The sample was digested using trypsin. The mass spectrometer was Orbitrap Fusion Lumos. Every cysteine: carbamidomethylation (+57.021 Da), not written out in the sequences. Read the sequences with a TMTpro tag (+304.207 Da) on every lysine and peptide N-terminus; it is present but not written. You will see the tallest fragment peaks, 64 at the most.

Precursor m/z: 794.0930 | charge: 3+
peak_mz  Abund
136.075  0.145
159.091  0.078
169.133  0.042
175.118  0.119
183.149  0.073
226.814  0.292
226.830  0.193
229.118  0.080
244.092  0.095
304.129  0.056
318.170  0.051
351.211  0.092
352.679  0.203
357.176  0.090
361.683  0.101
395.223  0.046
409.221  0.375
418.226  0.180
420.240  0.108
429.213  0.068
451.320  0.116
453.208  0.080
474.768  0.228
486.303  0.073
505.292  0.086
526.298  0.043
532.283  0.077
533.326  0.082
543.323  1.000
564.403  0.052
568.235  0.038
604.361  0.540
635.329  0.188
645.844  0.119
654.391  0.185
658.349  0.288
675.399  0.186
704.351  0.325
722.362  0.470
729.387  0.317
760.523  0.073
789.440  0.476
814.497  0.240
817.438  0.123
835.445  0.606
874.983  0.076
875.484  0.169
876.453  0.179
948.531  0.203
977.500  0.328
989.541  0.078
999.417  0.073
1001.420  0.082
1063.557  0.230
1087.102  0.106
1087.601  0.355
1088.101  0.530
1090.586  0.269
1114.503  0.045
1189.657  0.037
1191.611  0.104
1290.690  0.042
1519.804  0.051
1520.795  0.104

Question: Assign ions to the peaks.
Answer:
543.32,y5
835.45,b5
722.36,b4
977.50,y9
704.35,b4-H2O
729.39,y7
658.35,y6
1090.59,y10
1063.56,b7
948.53,b6
635.33,b3
876.45,y8
817.44,b5-H2O
175.12,y1
420.24,b1
1191.61,b8
244.09,DQ internal
357.18,LDQ internal
229.12,LD internal
486.30,y4
526.30,y5-NH3
1290.69,b9
1189.66,y11

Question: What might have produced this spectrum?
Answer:
- DSQSLLDQVITFAN[Deamidated]GPLTR (99%)

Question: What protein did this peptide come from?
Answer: DNA polymerase III subunit gamma/tau (dnaX, Q6MH32), residues 232 to 250.

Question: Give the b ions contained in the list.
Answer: b1, b3, b4, b5, b6, b7, b8 and b9.

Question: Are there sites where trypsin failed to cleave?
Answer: No site was missed.